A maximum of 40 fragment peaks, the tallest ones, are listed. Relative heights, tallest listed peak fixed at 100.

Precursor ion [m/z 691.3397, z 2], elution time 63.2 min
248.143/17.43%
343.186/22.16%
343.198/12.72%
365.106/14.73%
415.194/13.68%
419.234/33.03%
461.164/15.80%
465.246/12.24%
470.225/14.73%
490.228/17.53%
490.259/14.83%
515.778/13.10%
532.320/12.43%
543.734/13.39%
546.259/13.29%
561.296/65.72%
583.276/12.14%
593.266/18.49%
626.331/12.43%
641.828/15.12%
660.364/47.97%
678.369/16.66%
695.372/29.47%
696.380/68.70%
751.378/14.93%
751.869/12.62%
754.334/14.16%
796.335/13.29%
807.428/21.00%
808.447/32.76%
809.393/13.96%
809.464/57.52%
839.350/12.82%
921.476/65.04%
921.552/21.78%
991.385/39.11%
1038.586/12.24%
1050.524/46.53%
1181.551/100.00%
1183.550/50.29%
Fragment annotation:
343.198  y3 +VD[Dehydrated]K
490.259  y4 +F
561.296  y5 +A
660.364  y6 +V
807.428  y7 +F
921.476  y8 +N
1050.524  y9 +E
1181.551  y10 +M
415.194  int. AFVD[Dehydrated]
465.246  int. FVAF
490.228  int. ENFV
Peptide: TVMENFVAFVD[Dehydrated]K
Assignment confidence: highly likely, 85%
Chemical formula: C64H96N14O18S
Mass error: -7.2 ppm
Intensity explained: 40%
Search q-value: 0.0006
Measured neutral mass: 1380.665 Da
Order not fixed by the main ion series: T1-V2, V10-K12

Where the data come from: Sample details: organism: Macaca fascicularis; material: sperm. The digesting enzyme was trypsin. These spectra were measured on timsTOF Pro.